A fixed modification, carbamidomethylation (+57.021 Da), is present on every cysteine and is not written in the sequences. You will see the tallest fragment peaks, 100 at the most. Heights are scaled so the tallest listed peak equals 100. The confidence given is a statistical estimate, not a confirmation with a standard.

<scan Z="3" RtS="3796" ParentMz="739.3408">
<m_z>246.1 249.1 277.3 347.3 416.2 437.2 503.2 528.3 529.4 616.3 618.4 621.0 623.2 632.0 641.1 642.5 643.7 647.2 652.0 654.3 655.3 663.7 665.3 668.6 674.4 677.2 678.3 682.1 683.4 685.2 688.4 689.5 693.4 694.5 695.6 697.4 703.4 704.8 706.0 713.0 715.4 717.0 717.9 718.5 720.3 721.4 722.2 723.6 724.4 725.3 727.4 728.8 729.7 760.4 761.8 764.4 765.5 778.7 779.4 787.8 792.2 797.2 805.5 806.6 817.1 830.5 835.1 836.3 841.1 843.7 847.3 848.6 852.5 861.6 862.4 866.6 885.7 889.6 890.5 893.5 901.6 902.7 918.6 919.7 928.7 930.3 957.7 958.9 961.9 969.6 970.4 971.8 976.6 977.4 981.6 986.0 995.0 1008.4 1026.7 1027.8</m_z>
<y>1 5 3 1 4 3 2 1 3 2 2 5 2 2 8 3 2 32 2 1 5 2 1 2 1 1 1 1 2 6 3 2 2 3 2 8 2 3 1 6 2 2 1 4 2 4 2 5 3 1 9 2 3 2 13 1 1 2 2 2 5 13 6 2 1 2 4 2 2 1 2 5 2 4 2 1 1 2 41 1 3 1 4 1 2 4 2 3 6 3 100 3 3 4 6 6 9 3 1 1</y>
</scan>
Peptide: YICGEAPDYDRSQ[Deamidated]WLDVK, tentative, 45%; alternatively something unlisted, tentative, 55%
Neutral mass: 2215.001 Da
Peak assignments: a2+ 249.1 | b2+ 277.3 | b3+ 437.2 | y12++ 761.8 | y13++ 797.2 | y15++ 890.5 | y16++ 970.4 | b16++ 986.0

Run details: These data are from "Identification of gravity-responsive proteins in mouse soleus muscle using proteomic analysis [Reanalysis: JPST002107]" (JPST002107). Sample from Mus musculus. Enzyme: trypsin. Fragmentation was carried out by CID, with LTQ Orbitrap Elite as the instrument. The fragment scans are low resolution (about ±0.5 m/z).